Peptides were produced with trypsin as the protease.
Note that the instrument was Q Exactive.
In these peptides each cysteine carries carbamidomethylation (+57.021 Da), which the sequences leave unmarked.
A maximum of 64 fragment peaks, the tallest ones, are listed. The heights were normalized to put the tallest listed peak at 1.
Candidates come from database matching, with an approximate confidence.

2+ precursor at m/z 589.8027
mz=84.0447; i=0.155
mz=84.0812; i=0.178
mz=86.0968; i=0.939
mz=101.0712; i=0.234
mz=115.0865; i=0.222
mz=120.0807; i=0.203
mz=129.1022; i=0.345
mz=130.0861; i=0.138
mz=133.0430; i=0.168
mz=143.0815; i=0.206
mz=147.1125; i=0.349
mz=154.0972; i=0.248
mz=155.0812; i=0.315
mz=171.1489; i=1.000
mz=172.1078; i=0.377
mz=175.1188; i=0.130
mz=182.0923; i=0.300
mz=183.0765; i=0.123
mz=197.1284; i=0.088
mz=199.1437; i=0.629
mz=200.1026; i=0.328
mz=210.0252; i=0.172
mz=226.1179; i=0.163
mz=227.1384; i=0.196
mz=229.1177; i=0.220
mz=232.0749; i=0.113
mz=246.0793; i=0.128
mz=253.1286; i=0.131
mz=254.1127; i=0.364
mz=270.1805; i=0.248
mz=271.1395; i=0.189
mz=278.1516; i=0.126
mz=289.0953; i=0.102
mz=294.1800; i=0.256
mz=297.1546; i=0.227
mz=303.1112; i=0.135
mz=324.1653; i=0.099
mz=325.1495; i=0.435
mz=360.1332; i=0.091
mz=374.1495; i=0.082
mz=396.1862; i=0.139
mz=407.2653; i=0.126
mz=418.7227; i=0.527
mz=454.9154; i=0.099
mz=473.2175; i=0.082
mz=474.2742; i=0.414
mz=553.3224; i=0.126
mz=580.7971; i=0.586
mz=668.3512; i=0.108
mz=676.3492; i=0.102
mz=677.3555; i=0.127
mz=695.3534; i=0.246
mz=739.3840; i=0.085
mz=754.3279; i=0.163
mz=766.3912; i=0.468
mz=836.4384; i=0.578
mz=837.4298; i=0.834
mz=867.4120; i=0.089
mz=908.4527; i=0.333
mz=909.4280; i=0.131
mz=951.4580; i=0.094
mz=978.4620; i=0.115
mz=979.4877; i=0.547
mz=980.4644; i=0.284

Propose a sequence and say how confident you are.
QAAAAACQLFK
Certainty: 99%

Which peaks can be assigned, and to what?
- 84.0447: immonium Q-NH3
- 84.0812: immonium K-NH3
- 86.0968: immonium L/I
- 101.0712: a1
- 115.0865: internal-AA-CO
- 120.0807: immonium F
- 129.1022: y1-H2O
- 130.0861: y1-NH3
- 133.0430: immonium C(cam)
- 143.0815: internal-AA
- 147.1125: y1
- 172.1078: a2
- 182.0923: b2-H2O
- 183.0765: b2-NH3
- 200.1026: b2
- 232.0749: internal-AC
- 253.1286: b3-H2O
- 254.1127: b3-NH3
- 271.1395: b3
- 289.0953: internal-CQ
- 294.1800: y2
- 303.1112: internal-AAC
- 324.1653: b4-H2O
- 325.1495: b4-NH3
- 360.1332: internal-ACQ
- 374.1495: internal-AAAC
- 396.1862: b5-NH3
- 407.2653: y3
- 473.2175: internal-ACQL
- 580.7971: precursor-H2O++
- 695.3534: y5
- 754.3279: b8-H2O
- 766.3912: y6
- 837.4298: y7
- 867.4120: b9-H2O
- 908.4527: y8